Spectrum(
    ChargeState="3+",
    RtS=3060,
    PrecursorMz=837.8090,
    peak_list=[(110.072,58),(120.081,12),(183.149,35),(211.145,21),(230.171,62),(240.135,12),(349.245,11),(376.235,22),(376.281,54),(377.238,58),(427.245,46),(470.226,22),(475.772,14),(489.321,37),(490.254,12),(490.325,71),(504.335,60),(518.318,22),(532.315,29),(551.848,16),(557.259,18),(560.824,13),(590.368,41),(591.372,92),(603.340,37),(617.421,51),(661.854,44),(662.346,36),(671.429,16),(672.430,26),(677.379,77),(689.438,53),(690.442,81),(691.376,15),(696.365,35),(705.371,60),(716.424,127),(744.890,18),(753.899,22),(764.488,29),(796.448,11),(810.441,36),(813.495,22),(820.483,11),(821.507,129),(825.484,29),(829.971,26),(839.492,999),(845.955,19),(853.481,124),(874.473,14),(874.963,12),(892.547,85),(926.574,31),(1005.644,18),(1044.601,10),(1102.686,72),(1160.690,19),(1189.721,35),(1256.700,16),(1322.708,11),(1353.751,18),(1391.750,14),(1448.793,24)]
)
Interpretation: [TMT6plex]-MELLHPLGSDSPIAGFLQK[TMT6plex]
Match probability: 0.99
Mods: a TMT 6/10/11-plex tag on the N-terminus and a TMT 6/10/11-plex tag on K19 | Formula: C109[13C]8H189N25[15N]2O31S | Calculated monoisotopic mass: 2510.3973 Da | Mass error: +3.1 ppm | Explained intensity: 45% | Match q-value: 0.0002 | Species: Rattus norvegicus | Neutral mass: 2510.405 Da
Fragment ions: 821.507 y_5, 716.424 b_4, 853.481 b_5, 892.547 y_6, 1102.686 y_8, 230.171 intact tag, 705.371 b_11(2+), 504.335 y_2, 110.072 imm. H, 376.281 y_1, 617.421 y_3, 427.245 b_5(2+), 661.854 b_10(2+), 603.340 b_3, 810.441 b_13(2+), 1189.721 y_9, 183.149 internal-PL-CO, 696.365 b_11-H2O(2+), 825.484 a_5, 764.488 y_4, 532.315 b_7(2+), 829.971 y_14(2+), 1448.793 y_12, 470.226 internal-PLGSD, 753.899 b_12(2+), 211.145 internal-PL, 845.955 b_14(2+), 1005.644 y_7, 744.890 b_12-H2O(2+), 557.259 internal-PLGSDS, 551.848 y_8(2+), 475.772 b_6(2+), 874.473 b_15(2+), 560.824 b_8(2+), 490.254 b_2, 120.081 imm. F, 1322.708 b_10

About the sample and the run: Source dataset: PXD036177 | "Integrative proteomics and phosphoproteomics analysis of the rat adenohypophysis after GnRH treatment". Organism(s): Rattus norvegicus. Experimental condition: material: adenohypophysis; multiplexed conditions: negative control and GnRH (gonadorelin) treated. For digestion, trypsin was used. Tandem mass spectra were obtained on Q Exactive HF by means of HCD fragmentation.